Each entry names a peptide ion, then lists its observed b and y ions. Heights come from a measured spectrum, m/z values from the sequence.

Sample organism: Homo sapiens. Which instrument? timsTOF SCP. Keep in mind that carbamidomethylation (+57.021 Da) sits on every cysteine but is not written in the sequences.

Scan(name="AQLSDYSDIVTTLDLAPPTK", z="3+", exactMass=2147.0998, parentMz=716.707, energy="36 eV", mz_array=[313.187,427.753,442.266,513.303,626.387,741.414,854.498,955.546,1056.594], intensity_array=[56,100,75,84,41,59,34,45,61], annotation=["b3","y8²⁺","y4","y5","y6","y7","y8","y9","y10"])

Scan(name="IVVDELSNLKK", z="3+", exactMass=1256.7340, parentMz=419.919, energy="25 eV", mz_array=[275.208,388.292,416.250,427.255,473.764,502.335,523.298,556.298,572.832,589.367,702.451,756.414,831.493,870.457,946.520], intensity_array=[100,76,47,40,85,69,13,53,60,35,58,43,43,7,34], annotation=["y2","y3","y7²⁺","b4","y8²⁺","y4","y9²⁺","b5","y10²⁺","y5","y6","b7","y7","b8","y8"])

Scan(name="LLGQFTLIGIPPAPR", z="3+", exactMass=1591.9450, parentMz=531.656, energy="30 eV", mz_array=[269.161,272.172,440.262,537.314,559.324,660.372,707.420,773.456], intensity_array=[53,79,85,100,39,60,49,12], annotation=["y5²⁺","y2","y4","y5","b5","b6","y7","b7"])

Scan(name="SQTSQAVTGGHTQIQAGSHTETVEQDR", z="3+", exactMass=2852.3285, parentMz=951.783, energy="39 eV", mz_array=[404.178,418.204,603.273,665.305,803.389,860.411,1025.980,1076.504,1126.039,1225.586], intensity_array=[7,56,87,33,79,100,78,71,61,50], annotation=["b4","y3","b6","y12²⁺","b8","b9","y19²⁺","y20²⁺","y21²⁺","y23²⁺"])

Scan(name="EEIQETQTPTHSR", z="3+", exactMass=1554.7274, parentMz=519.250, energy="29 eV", mz_array=[259.092,299.159,372.177,399.210,413.712,464.236,500.235,500.258,528.757,592.786,597.310,649.328,698.358,730.325,826.417,858.384,927.464,1056.507], intensity_array=[45,31,53,25,27,30,9,18,42,39,100,43,41,21,15,13,19,17], annotation=["b2","y5²⁺","b3","y3","y7²⁺","y8²⁺","b4","y4","y9²⁺","y10²⁺","y5","y11²⁺","y6","b6","y7","b7","y8","y9"])

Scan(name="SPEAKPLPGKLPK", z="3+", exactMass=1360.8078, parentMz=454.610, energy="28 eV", mz_array=[244.166,305.663,314.135,320.213,357.250,362.205,385.172,410.732,425.281,485.345,489.329,513.267,524.847,542.366,589.369,608.358,610.320,637.895,639.419,723.404,752.503,849.556,877.478,1048.688], intensity_array=[88,53,29,53,63,39,60,54,50,36,46,81,45,100,47,38,32,42,92,28,25,71,25,21], annotation=["y2","b6²⁺","b3","y6²⁺","y3","b7²⁺","b4","b8²⁺","y8²⁺","y4","y9²⁺","b5","y10²⁺","y5","y11²⁺","b12²⁺","b6","y12²⁺","y6","b7","y7","y8","b9","y10"])

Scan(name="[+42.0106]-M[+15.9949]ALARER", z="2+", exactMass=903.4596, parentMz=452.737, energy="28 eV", mz_array=[261.090,374.174,445.212,460.263,531.300,601.313,644.384,730.355], intensity_array=[67,100,99,26,49,82,44,31], annotation=["b2","b3","b4","y3","y4","b5","y5","b6"])

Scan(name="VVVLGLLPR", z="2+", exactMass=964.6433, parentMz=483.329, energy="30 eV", mz_array=[272.172,298.213,385.256,468.318,498.340,555.361,581.402,668.445,767.514,866.582], intensity_array=[28,29,23,26,10,83,15,89,100,20], annotation=["y2","b3","y3","b5","y4","y5","b6","y6","y7","y8"])

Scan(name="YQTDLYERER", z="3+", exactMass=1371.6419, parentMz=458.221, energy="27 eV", mz_array=[292.129,376.688,393.177,433.230,460.263,490.743,541.267,589.305,605.297,865.453], intensity_array=[22,38,19,29,22,39,100,26,47,2], annotation=["b2","y5²⁺","b3","y6²⁺","y3","y7²⁺","y8²⁺","y4","y9²⁺","y6"])

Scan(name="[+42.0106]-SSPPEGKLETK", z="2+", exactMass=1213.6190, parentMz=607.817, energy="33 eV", mz_array=[248.160,314.135,377.203,411.187,490.287,618.382,675.404,804.446,838.430,901.499,967.473,998.552,1085.584], intensity_array=[54,13,27,74,69,29,75,30,5,100,33,38,47], annotation=["y2","b3","y3","b4","y4","y5","y6","y7","b8","y8","b9","y9","y10"])

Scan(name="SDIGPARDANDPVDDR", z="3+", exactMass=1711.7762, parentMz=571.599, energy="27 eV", mz_array=[290.146,301.151,316.150,358.664,373.172,405.173,442.217,499.239,504.241,541.262,586.768,601.294,622.287,670.813,697.363,699.324,716.321,755.866,812.390,813.379,830.364,883.427,901.401,997.470,1112.497], intensity_array=[33,30,16,18,23,14,20,24,29,19,17,17,17,34,14,100,25,38,2,10,11,4,16,8,6], annotation=["y2","y5²⁺","b3","y6²⁺","b4","y3","b9²⁺","b10²⁺","y4","b6","y10²⁺","y5","y11²⁺","y12²⁺","b7","y13²⁺","y6","y14²⁺","b8","y15²⁺","y7","b9","y8","b10","b11"])

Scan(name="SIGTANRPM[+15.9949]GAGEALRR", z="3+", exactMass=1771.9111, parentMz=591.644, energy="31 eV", mz_array=[258.145,258.174,359.193,415.236,488.753,515.341,536.764,537.280,644.384,700.374,701.405,786.905,799.907,944.462], intensity_array=[34,94,46,60,68,60,32,66,36,52,51,100,44,11], annotation=["b3","y4²⁺","b4","y8²⁺","y9²⁺","y4","b11²⁺","y10²⁺","y5","b7","y6","y15²⁺","b16²⁺","b9"])

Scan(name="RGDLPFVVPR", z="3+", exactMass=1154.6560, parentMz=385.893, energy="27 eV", mz_array=[272.172,329.157,371.240,442.241,470.309,539.294,617.377,686.362,714.430,785.430], intensity_array=[14,81,16,100,74,9,36,17,11,11], annotation=["y2","b3","y3","b4","y4","b5","y5","b6","y6","b7"])

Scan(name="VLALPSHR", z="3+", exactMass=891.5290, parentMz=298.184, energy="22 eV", mz_array=[248.635,312.178,399.210,496.263,609.347,680.384], intensity_array=[100,66,53,73,56,32], annotation=["y4²⁺","y2","y3","y4","y5","y6"])